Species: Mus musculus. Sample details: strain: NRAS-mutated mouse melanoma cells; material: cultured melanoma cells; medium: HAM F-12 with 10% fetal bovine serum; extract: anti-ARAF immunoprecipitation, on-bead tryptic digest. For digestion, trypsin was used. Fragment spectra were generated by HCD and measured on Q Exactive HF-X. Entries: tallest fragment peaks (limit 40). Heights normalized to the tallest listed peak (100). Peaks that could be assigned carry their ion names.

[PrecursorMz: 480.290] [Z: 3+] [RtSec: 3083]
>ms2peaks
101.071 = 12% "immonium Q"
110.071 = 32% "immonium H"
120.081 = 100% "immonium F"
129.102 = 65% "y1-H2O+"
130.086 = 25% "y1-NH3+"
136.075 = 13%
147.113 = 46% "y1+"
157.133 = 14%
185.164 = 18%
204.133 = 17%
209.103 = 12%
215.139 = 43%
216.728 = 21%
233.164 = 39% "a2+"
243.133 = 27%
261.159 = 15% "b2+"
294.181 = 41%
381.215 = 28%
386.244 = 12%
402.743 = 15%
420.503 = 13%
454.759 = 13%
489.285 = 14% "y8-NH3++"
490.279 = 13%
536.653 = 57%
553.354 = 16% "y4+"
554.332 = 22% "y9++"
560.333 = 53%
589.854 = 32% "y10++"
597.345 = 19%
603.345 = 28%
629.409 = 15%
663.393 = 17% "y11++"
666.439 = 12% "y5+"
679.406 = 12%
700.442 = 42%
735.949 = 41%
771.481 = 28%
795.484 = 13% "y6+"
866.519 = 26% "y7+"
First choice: LFALQAEIHRLK
Estimated confidence: 99%
Modified residues: none | Molecular formula: C67H111N19O16 | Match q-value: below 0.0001 | Source protein: WD repeat-containing protein 91 (Wdr91, Q7TMQ7) | Position in protein: 199-210 | Species: Mus musculus | Observed mass: 1437.848 Da